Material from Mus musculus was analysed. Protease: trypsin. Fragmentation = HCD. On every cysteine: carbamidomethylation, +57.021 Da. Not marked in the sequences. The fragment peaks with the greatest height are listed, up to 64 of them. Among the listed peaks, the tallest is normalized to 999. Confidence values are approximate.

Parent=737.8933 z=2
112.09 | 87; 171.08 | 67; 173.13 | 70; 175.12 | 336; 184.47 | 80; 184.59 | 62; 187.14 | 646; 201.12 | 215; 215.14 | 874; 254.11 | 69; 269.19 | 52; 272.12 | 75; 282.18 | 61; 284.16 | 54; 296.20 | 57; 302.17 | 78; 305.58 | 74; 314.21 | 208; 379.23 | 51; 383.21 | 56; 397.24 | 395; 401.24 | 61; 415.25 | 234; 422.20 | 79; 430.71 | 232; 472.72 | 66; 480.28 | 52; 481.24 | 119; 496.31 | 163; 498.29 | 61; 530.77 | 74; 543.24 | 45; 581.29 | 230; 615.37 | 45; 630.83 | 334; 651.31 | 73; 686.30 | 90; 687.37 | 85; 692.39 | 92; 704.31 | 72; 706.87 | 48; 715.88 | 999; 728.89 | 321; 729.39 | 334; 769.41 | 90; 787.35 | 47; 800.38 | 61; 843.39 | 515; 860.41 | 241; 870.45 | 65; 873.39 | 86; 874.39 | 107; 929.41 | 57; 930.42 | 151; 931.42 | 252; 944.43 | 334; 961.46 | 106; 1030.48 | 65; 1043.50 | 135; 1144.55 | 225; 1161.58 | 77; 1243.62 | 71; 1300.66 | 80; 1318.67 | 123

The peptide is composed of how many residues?
Its length is 13 residues.

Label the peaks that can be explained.
| m/z | ion |
|---|---|
| 175.12 | y1 |
| 860.41 | y7 |
| 430.71 | y7++ |
| 961.46 | y8 |
| 481.24 | y8++ |
| 530.77 | y9++ |
| 1161.58 | y10 |
| 581.29 | y10++ |
| 630.83 | y11++ |
| 687.37 | y12++ |
| 215.14 | b2 |
| 314.21 | b3 |
| 415.25 | b4 |
| 615.37 | b6 |
| 1300.66 | b12 |
| 843.39 | y7-NH3 |
| 422.20 | y7-NH3++ |
| 944.43 | y8-NH3 |
| 472.72 | y8-NH3++ |
| 1043.50 | y9-NH3 |
| 1243.62 | y11-NH3 |
| 296.20 | b3-H2O |
| 397.24 | b4-H2O |
| 496.31 | b5-H2O |
| 187.14 | a2 |
| 728.89 | precursor-H2O++ |
| 173.13 | internal VT-CO |
| 201.12 | internal VT |
| 284.16 | internal TVT-H2O |
| 302.17 | internal TVT |
| 401.24 | internal VTVT |
| 686.30 | internal PQGSCR |
| 112.09 | imm R-NH3 |
| 729.39 | precursor-H2O++ iso1 |

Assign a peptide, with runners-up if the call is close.
TLVTVTPQGSCRR
Assignment confidence: 98%

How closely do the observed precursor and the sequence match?
That is an error of -0.1 ppm, since the calculated m/z is 737.8934.

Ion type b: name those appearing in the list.
b2, b3, b4, b6 and b12.

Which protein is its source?
Cartilage intermediate layer protein 2 (Cilp2, D3Z7H8), residues 1014 to 1026.

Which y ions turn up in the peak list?
y1, y7, y8, y9, y10, y11 and y12.